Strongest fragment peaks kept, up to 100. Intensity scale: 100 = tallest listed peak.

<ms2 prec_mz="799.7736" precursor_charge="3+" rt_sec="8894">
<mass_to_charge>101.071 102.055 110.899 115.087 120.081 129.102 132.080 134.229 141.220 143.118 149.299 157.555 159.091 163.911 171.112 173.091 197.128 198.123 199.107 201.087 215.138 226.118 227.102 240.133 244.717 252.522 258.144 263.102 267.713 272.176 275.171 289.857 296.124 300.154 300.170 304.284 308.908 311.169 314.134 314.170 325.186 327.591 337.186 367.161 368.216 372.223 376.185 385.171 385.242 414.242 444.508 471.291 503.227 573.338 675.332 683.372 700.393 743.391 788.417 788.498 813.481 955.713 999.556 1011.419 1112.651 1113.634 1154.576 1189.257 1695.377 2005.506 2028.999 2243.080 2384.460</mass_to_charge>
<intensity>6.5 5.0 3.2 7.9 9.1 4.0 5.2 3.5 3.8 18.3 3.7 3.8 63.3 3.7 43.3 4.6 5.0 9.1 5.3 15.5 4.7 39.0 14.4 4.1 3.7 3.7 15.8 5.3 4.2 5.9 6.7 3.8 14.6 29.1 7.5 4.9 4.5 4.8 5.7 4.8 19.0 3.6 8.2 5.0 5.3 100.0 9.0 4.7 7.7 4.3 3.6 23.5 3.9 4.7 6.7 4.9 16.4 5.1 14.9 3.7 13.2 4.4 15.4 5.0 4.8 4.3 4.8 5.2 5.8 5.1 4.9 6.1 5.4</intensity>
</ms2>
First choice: VAEIFDLPESALLWLQTVPQK
Assignment confidence: 0.99
Modifications: none | Theoretical neutral mass: 2396.2991 Da | Precursor error: -0.1 ppm | Intensity explained: 78% | From protein: Cyanate hydratase (Bm10909, A0A0J9Y2G5) | Protein positions: 73-93 | Species: Brugia malayi | Neutral mass: 2396.299 Da | Residues whose order the peaks leave open: V1-A2, I4-D6, P8-L12, Q16-T17, Q20-K21
Explained peaks:
101.071	imm. Q
102.055	imm. E
120.081	imm. F
129.102	y1-H2O
143.118	a2
159.091	imm. W
171.112	b2
173.091	int(AE-CO)
197.128	int(VP)
198.123	int(PQ-CO)
199.107	int(PE-CO)
201.087	int(AE)
226.118	int(PQ)
227.102	int(PE)
258.144	y2-NH3
263.102	int(FD)
272.176	int(LW-CO)
275.171	y2
296.124	int(PES-H2O)
300.154	b3
300.170	int(LW)
314.134	int(PES)
314.170	int(AEI)
325.186	int(VPQ)
372.223	y3
376.185	int(IFD)
385.171	int(PESA)
385.242	int(SALL)
471.291	y4
675.332	b6
683.372	y6-NH3
700.393	y6
788.417	b7
813.481	y7
999.556	y8
1112.651	y9
1154.576	b11-H2O

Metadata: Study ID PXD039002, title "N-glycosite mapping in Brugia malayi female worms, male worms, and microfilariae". Sample source (organism): Brugia malayi. Sample details: material: whole worms; time: adult female; treatment: PNGase F deglycosylation in 18O water; extract: total tryptic peptides (no enrichment). The proteins were cleaved with trypsin. Instrument = Q Exactive; fragmentation = HCD.